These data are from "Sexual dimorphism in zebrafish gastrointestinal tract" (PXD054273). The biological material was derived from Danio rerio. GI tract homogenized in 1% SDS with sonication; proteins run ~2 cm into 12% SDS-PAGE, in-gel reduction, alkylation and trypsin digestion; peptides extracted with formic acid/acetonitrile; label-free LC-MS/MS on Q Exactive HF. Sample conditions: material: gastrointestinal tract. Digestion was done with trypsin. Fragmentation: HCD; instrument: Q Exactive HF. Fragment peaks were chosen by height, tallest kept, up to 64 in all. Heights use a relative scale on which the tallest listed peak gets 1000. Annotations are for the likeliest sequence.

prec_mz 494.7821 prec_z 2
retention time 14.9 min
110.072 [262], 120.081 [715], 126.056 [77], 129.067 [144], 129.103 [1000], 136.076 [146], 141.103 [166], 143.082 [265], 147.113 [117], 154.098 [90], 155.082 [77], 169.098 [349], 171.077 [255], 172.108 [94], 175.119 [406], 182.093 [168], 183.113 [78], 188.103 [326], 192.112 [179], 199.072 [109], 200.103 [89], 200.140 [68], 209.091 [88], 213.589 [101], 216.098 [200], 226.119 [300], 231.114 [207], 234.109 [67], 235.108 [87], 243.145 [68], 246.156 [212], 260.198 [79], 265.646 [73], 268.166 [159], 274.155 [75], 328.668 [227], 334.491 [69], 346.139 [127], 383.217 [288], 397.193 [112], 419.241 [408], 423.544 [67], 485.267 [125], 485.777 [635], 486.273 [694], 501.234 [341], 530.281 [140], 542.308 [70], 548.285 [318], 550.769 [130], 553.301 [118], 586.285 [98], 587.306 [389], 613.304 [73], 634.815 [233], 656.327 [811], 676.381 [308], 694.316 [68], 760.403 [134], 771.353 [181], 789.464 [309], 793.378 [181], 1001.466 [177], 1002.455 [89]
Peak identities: 175.119 = y1, 419.241 = y3, 548.285 = y4, 676.381 = y5, 789.464 = y6, 200.103 = b2, 182.093 = b2-H2O, 553.301 = b5-NH3, 172.108 = a2, 485.777 = precursor-H2O 2+, 486.273 = precursor-NH3 2+, 120.081 = immonium F
Likeliest peptide: QALKEPFR, almost certain, 99%
Intensity explained: 31%; Bond coverage: 5 of 7; Taxon: Danio rerio; Precursor neutral mass: 987.550 Da; Residues whose order the peaks leave open: Q1-A2, P6-F7